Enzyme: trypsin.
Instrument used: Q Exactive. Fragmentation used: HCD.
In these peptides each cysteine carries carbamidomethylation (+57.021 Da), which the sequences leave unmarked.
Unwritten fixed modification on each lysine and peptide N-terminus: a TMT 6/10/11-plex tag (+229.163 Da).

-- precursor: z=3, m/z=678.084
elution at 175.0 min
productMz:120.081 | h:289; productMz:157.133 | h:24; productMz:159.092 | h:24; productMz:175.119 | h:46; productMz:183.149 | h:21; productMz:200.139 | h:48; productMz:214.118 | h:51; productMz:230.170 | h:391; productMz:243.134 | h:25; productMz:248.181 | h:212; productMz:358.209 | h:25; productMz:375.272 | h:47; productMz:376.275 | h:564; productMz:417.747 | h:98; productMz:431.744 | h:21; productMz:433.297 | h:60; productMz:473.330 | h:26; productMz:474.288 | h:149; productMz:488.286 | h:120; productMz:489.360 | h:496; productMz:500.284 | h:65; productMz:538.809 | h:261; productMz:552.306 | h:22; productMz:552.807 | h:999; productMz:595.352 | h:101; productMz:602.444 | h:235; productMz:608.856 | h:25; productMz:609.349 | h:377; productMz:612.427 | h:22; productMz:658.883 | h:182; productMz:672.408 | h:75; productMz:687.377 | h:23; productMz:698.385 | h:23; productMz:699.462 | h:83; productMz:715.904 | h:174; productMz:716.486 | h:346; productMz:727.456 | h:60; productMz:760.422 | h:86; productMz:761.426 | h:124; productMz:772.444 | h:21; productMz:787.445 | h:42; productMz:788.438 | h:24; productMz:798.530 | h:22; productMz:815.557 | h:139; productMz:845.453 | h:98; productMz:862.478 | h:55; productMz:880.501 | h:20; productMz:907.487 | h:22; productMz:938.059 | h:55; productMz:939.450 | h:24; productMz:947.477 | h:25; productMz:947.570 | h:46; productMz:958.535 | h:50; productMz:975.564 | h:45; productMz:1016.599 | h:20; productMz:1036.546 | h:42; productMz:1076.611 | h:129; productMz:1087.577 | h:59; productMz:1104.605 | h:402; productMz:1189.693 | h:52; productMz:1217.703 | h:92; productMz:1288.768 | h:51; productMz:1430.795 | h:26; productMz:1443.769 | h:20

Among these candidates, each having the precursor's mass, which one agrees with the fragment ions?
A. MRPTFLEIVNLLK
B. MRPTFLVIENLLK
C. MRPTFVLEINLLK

Option A.

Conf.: 0.99
Assigned peaks:
120.08 imm. F
214.12 VN internal
230.17 cleaved tag
243.13 LE internal
358.21 b4(2+)
376.28 y1
431.74 b5(2+)
488.29 b6(2+)
489.36 y2
500.28 b2-NH3
552.81 b7(2+)
602.44 y3
609.35 b8(2+)
658.88 b9(2+)
672.41 prec-NH3(3+)
698.39 b4-NH3
699.46 y4-NH3
715.90 b10(2+)
716.49 y4
772.44 b11(2+)
798.53 y5-NH3
815.56 y5
845.45 b5-NH3
862.48 b5
947.57 a6
958.54 b6-NH3
975.56 b6
1076.61 a7
1087.58 b7-NH3
1104.61 b7
1430.80 b10